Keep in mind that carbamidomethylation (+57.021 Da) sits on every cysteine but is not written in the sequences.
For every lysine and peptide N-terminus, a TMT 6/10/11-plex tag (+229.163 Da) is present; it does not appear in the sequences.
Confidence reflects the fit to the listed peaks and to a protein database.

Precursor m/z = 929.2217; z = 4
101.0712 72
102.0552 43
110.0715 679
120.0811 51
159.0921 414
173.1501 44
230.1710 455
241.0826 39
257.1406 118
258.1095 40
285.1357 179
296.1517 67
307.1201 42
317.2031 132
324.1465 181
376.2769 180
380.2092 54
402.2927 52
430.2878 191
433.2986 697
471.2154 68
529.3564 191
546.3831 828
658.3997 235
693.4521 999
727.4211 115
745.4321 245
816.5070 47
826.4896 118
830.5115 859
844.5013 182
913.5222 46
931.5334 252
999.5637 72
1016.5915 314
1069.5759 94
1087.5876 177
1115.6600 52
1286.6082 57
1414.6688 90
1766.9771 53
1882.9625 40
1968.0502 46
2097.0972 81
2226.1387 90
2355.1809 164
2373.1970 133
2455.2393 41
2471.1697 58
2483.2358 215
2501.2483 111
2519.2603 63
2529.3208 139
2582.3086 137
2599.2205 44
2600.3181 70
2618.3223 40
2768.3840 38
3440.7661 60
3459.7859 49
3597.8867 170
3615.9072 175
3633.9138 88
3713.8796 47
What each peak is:
- 376.2769: y1
- 433.2986: y2
- 546.3831: y3
- 693.4521: y4
- 830.5115: y5
- 1016.5915: y6
- 1115.6600: y7
- 2529.3208: y17
- 317.2031: b1
- 430.2878: b2
- 529.3564: b3
- 658.3997: b4
- 745.4321: b5
- 844.5013: b6
- 931.5334: b7
- 1882.9625: b13
- 2471.1697: b18
- 2599.2205: b19
- 999.5637: y6-NH3
- 727.4211: b5-H2O
- 826.4896: b6-H2O
- 913.5222: b7-H2O
- 1087.5876: b9-H3PO4
- 2373.1970: b18-H3PO4
- 2501.2483: b19-H3PO4
- 2600.3181: b20-H3PO4
- 402.2927: a2
- 816.5070: a6
- 3713.8796: precursor
- 257.1406: internal HF-CO
- 258.1095: internal EQ
- 285.1357: internal HF
- 296.1517: internal WH-CO
- 324.1465: internal WH
- 471.2154: internal WHF
- 101.0712: immonium Q
- 102.0552: immonium E
- 110.0715: immonium H
- 120.0811: immonium F
- 159.0921: immonium W
- 230.1710: cleaved tag
Top hit: SLVESVSSS(+79.97)PNKESNEEEQVWHFLGK
Conf.: 85%
Competing matches: SLVESVSS(+79.97)SPNKESNEEEQVWHFLGK (15%)
The peaks do not settle the modification site.
Modifications: phosphorylation on S9
Bond coverage: 17 of 25
Protein: Inorganic pyrophosphatase 2, mitochondrial (PPA2, Q9H2U2)
Species: Homo sapiens
Residues whose order the peaks leave open: S8-S9, P10-E13, S14-E18

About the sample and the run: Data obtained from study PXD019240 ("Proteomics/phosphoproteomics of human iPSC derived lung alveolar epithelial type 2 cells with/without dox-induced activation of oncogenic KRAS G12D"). The sample under study is from Homo sapiens. Conditions of this sample: strain: iPSC line with NKX2-1 GFP and SFTPC tdTomato reporters; material: iPSC-derived alveolar epithelial type 2 cells; genotype: doxycycline-inducible KRAS G12D in AAVS1; extract: whole proteome; tmt mix: doxycycline vs vehicle. Proteins were cut into peptides with trypsin. The instrument used was Q Exactive HF-X. Fragments with a clear isotope pattern were recalculated as singly charged ions.